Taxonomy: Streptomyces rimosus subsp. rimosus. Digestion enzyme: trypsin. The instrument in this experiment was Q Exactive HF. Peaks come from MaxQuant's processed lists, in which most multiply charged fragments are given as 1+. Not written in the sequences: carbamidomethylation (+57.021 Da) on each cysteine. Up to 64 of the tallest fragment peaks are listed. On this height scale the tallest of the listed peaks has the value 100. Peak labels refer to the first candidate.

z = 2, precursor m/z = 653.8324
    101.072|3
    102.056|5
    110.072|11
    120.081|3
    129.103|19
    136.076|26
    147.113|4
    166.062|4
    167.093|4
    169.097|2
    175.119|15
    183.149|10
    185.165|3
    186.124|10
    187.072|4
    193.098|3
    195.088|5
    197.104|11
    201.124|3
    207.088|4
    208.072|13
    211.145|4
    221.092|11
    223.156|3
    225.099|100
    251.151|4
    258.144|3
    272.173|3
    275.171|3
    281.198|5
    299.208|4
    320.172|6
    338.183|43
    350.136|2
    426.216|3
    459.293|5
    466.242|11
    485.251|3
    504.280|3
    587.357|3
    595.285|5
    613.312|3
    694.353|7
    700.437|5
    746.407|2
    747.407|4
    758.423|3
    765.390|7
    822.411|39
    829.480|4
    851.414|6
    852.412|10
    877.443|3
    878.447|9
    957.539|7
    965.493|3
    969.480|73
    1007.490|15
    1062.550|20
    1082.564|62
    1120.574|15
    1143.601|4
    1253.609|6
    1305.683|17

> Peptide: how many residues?
Its length is 12 residues.

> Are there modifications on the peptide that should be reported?
No, none to report.

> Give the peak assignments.
175.12 is y1 +R | 466.24 is y4 +GYA | 595.29 is y5 +E | 694.35 is y6 +V | 765.39 is y7 +A | 822.41 is y8 +G | 969.48 is y9 +F | 1082.56 is y10 +L | 225.10 is b2 +SH | 338.18 is b3 +L | 485.25 is b4 +F | 613.31 is b6 +GA | 207.09 is b2-H2O | 320.17 is b3-H2O | 197.10 is a2 | 187.07 is internal EG | 193.10 is internal GY-CO | 221.09 is internal GY | 223.16 is internal HL-CO | 251.15 is internal HL | 350.14 is internal EGY | 102.06 is imm(E) | 110.07 is imm(H) | 120.08 is imm(F) | 136.08 is imm(Y)

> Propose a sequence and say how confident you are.
* SHLFGAVEGYAR: 99%

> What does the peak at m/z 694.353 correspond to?
The ion observed at m/z 694.353 is y6. It represents the last 6 residues (VEGYAR), charge 1+.

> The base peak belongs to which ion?
Assignment for m/z 225.099: b2, i.e. the first 2 residues (SH), charge 1+.